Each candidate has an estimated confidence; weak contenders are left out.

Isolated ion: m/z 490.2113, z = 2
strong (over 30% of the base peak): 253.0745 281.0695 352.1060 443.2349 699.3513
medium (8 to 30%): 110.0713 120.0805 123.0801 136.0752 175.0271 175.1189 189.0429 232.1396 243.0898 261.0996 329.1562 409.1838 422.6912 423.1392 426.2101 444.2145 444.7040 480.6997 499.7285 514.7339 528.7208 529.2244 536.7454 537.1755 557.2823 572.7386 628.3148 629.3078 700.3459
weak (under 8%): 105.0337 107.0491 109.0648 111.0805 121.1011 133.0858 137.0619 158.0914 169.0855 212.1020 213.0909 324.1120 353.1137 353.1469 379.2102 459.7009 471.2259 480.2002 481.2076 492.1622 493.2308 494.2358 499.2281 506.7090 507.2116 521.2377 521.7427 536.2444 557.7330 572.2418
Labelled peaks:
  175.1189 y1
  232.1396 y2
  443.2349 y4
  557.2823 y5
  628.3148 y6
  699.3513 y7
  281.0695 b2
  352.1060 b3
  423.1392 b4
  158.0914 y1-NH3
  329.1562 y3-NH3
  426.2101 y4-NH3
  253.0745 a2
  324.1120 a3
  481.2076 prec-H2O 2+
  212.1020 int NP
  110.0713 imm. H
Sequence: C(pyrocam)HAANPNGR
Estimated probability: 0.75
Measured neutral mass: 978.408 Da

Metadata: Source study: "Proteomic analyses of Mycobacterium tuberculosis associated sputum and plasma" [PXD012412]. Organisms in this study: Mycobacterium tuberculosis and Homo sapiens. Sample details: material: blood plasma; extract: FASP tryptic digest. Digestion enzyme: trypsin. Spectra were recorded on Q Exactive using HCD fragmentation.